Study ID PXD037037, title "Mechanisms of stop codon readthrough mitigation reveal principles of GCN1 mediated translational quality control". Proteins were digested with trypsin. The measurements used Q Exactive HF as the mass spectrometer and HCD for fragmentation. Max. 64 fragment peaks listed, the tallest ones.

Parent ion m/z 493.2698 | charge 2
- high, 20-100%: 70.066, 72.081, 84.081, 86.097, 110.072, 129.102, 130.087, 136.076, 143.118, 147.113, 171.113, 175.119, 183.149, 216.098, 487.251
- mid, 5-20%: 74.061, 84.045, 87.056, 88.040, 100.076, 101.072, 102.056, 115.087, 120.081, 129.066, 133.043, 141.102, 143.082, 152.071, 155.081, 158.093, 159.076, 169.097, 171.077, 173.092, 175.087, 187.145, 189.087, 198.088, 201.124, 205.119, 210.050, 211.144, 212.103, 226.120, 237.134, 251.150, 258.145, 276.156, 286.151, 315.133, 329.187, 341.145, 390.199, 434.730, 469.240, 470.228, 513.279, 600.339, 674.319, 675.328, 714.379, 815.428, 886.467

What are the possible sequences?
VATNLPNEK (confidence 0.99)

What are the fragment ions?
70.07	imm. P
72.08	imm. V
74.06	imm. T
84.05	imm. E-H2O
84.08	imm. K-NH3
86.10	imm. L/I
87.06	imm. N
102.06	imm. E
129.10	y1-H2O+
130.09	y1-NH3+
143.12	a2+
147.11	y1+
155.08	internal-AT-H2O
171.11	b2+
173.09	internal-AT
183.15	internal-LP-CO
198.09	internal-TN-H2O
211.14	internal-LP
212.10	internal-PN
216.10	internal-TN
258.15	y2-H2O+
276.16	y2+
341.15	internal-PNE
390.20	y3+
434.73	y8-H2O++
469.24	y4-H2O+
470.23	y4-NH3+
487.25	y4+
600.34	y5+
714.38	y6+
815.43	y7+
886.47	y8+